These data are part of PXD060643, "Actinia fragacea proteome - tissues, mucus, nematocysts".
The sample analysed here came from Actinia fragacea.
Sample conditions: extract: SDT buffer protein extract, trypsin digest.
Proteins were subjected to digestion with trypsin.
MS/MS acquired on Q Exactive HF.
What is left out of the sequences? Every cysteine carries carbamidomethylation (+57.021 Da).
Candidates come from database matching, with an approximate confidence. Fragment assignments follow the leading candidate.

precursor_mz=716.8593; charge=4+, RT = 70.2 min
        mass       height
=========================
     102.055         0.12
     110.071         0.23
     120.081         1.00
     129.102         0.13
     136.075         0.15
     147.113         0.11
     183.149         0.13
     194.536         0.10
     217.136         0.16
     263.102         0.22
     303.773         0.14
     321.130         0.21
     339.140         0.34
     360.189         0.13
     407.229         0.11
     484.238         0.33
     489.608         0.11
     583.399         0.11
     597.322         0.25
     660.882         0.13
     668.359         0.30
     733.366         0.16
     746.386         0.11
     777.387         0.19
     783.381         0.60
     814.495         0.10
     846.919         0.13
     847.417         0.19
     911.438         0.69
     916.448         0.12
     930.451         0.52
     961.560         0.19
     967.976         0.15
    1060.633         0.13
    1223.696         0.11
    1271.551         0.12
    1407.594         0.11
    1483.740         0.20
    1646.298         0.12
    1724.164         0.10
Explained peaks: E immonium (102.055) | H immonium (110.071) | F immonium (120.081) | y1-18 (129.102) | Y immonium (136.075) | y1 (147.113) | int FD (263.102) | b3-18 (321.130) | b3 (339.140) | y4 (484.238) | y5 (597.322) | y6 (668.359) | b7 (777.387) | y7 (783.381) | b16^2 (846.919) | b16^2 M+1 (847.417) | b17^2 (911.438) | y8 (930.451) | b18^2 (967.976)
Sequences that fit:
1) NSHPIEVPVGHPAEIDEIFDAISYSK (fairly confident, 90%)
PTMs: none; Elemental formula: C129H194N32O42; Calculated monoisotopic mass: 2863.4028 Da; Error: +1.8 ppm; Share of listed intensity explained: 69%; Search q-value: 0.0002; Observed mass: 2863.408 Da; Order not fixed by the main ion series: N1-H3, P4-V7, P8-D16, S23-S25